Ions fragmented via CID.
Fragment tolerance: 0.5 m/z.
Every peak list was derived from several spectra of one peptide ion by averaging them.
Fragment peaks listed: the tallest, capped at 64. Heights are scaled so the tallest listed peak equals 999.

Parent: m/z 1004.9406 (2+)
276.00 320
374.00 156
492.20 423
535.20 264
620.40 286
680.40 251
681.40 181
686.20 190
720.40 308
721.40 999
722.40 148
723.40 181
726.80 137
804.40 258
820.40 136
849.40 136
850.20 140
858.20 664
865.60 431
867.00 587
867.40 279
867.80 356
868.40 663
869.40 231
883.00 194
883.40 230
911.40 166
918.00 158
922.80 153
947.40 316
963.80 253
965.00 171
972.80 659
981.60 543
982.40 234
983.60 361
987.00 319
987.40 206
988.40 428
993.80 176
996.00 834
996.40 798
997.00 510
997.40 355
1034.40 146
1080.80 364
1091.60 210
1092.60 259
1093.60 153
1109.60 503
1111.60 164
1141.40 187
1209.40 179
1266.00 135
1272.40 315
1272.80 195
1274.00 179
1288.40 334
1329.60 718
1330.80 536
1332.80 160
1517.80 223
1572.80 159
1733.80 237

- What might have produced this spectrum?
  YIC(+57.02)NEGYQLM(+15.99)TQTDTR (prob. 0.99)

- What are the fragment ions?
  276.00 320 y2
374.00 156 ?
492.20 423 y4
535.20 264 ?
620.40 286 y5
680.40 251 b5
681.40 181 ?
686.20 190 ?
720.40 308 b6-NH3
721.40 999 y6
722.40 148 y6 isotope
723.40 181 ?
726.80 137 ?
804.40 258 ?
820.40 136 ?
849.40 136 ?
850.20 140 ?
858.20 664 ?
865.60 431 ?
867.00 587 y14(2+)
867.40 279 ?
867.80 356 ?
868.40 663 y7
869.40 231 y7 isotope
883.00 194 ?
883.40 230 b7-NH3
911.40 166 ?
918.00 158 ?
922.80 153 ?
947.40 316 ?
963.80 253 ?
965.00 171 ?
972.80 659 ?
981.60 543 y8
982.40 234 y8 isotope
983.60 361 ?
987.00 319 ?
987.40 206 ?
988.40 428 ?
993.80 176 ?
996.00 834 prec-H2O(2+)
996.40 798 ?
997.00 510 ?
997.40 355 ?
1034.40 146 ?
1080.80 364 ?
1091.60 210 y9-H2O
1092.60 259 ?
1093.60 153 ?
1109.60 503 y9
1111.60 164 ?
1141.40 187 b9
1209.40 179 ?
1266.00 135 ?
1272.40 315 y10
1272.80 195 ?
1274.00 179 ?
1288.40 334 b10
1329.60 718 y11
1330.80 536 ?
1332.80 160 ?
1517.80 223 b12
1572.80 159 y13
1733.80 237 b14

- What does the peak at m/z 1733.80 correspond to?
  Peak at m/z 1733.80, assigned b14: the first 14 residues (YICNEGYQLMTQTD), charge 1+.

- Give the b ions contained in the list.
  b5, b9, b10, b12 and b14.

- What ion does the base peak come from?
  m/z 721.40 is due to y6, that is, the last 6 residues (TQTDTR), charge 1+.

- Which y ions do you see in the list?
  y2, y4, y5, y6, y7, y8, y9, y10, y11, y13 and y14.